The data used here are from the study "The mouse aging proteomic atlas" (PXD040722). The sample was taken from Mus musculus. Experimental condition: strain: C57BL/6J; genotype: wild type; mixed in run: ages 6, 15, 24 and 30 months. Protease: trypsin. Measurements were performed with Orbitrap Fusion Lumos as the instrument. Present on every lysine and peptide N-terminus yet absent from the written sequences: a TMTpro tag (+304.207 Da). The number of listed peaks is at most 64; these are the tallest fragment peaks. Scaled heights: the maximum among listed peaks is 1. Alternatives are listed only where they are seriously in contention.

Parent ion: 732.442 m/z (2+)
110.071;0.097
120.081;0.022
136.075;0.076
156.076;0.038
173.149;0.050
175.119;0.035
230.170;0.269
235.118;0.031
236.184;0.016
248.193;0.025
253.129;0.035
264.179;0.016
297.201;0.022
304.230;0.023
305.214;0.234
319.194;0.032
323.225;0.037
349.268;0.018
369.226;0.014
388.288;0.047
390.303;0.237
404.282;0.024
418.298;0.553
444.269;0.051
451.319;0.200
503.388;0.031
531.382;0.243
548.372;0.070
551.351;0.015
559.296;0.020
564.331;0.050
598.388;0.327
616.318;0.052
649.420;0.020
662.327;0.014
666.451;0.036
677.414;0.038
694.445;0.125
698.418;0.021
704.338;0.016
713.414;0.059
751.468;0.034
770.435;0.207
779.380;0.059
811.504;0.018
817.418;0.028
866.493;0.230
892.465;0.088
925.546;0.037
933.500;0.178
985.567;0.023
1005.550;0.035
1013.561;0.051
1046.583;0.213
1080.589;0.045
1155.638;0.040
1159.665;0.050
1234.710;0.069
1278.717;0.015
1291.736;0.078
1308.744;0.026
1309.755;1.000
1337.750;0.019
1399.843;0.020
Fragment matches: 451.32 = y1, 598.39 = y2, 713.41 = y3, 770.44 = y4, 933.50 = y5, 1046.58 = y6, 418.30 = b1, 531.38 = b2, 694.45 = b3, 751.47 = b4, 866.49 = b5, 1013.56 = b6, 390.30 = a1, 503.39 = a2, 666.45 = a3, 985.57 = a6, 120.08 = Imm-F, 136.08 = Imm-Y, 305.21 = whole tag
Peptide candidates: {"ILYGDFK": "99%"}
PTMs: only the fixed ones; Intensity explained: 52%; Bonds covered: 6 of 6; Measured neutral mass: 1462.869 Da; Order taken from the database: none